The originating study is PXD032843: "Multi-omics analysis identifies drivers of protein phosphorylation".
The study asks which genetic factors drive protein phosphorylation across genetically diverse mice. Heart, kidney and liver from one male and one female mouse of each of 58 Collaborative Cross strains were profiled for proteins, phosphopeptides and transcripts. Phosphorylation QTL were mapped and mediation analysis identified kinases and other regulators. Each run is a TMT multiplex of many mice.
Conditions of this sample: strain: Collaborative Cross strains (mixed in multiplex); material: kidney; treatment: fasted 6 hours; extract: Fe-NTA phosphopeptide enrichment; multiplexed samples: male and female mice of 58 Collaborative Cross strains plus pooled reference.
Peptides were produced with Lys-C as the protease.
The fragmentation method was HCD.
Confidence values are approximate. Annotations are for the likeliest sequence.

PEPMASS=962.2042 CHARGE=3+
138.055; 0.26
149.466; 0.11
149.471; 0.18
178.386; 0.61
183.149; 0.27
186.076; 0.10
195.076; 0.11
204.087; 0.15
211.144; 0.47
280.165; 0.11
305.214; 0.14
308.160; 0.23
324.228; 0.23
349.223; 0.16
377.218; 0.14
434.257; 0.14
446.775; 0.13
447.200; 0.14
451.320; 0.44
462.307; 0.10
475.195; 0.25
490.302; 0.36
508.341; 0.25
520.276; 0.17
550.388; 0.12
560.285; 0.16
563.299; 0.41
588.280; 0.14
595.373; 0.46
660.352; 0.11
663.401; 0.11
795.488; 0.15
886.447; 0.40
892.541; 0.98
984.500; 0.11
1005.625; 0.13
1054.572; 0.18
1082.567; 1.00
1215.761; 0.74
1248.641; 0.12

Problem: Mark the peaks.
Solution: {"451.320": "y1", "508.341": "y2", "595.373": "y3", "795.488": "y5", "892.541": "y6", "446.775": "y6 2+", "1005.625": "y7", "1215.761": "y9", "434.257": "b1", "563.299": "b2", "660.352": "b3", "886.447": "b5", "1082.567": "b7", "1248.641": "b9-H3PO4", "1054.572": "a7", "183.149": "internal PI-CO", "211.144": "internal PI", "324.228": "internal PII", "475.195": "internal PS[Phospho]PI", "520.276": "internal PPEPV", "588.280": "internal PS[Phospho]PII", "305.214": "whole tag"}

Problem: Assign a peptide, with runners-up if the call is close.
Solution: [TMTpro]-EEPPEPVPS[Phospho]PIIPILPSISGK[TMTpro]
How sure: 0.99
Runners-up: none found

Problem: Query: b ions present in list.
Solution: b1, b2, b3, b5 and b7.

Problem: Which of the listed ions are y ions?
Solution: y1, y2, y3, y5, y6, y7 and y9.